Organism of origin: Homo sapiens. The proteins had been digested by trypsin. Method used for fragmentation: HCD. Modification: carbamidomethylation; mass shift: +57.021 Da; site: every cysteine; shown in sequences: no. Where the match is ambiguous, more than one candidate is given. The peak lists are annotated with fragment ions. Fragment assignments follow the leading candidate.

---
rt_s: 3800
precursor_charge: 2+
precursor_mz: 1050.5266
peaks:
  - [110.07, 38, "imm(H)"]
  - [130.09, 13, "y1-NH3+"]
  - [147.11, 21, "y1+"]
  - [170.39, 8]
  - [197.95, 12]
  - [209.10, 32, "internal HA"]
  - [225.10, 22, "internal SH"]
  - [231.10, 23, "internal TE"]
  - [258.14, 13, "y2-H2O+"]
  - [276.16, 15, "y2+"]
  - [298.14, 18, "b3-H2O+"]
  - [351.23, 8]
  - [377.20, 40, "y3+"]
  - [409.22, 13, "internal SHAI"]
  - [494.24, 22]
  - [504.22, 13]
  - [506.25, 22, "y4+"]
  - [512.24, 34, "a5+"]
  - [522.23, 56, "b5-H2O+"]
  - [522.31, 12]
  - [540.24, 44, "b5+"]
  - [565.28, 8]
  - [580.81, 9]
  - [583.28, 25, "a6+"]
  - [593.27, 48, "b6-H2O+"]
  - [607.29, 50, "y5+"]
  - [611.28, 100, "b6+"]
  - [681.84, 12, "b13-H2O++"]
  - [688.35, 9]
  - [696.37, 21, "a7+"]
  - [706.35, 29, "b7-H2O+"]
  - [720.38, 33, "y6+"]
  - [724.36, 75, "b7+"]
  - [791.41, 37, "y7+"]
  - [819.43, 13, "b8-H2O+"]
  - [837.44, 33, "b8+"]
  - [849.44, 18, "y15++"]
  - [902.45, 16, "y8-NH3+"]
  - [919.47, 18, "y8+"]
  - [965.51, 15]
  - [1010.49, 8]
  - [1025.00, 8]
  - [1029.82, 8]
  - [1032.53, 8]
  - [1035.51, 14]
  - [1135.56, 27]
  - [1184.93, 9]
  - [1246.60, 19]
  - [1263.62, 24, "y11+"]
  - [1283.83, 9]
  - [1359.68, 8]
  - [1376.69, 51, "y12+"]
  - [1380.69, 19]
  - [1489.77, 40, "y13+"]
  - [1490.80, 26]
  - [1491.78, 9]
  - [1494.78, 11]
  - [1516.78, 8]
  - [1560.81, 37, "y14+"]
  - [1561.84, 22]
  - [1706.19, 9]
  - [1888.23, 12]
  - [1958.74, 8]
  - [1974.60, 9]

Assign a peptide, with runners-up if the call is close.
1. ESVSHAILQTDQALTETEK - 0.99

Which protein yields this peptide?
Guanylate-binding protein 5 (GBP5, Q96PP8), residues 467 to 485.

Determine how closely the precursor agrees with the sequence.
With a calculated m/z of 1050.5264, the error comes to +0.2 ppm.

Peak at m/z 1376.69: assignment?
The peak at m/z 1376.69 is assigned to y12+, which represents the last 12 residues (LQTDQALTETEK), charge 1+.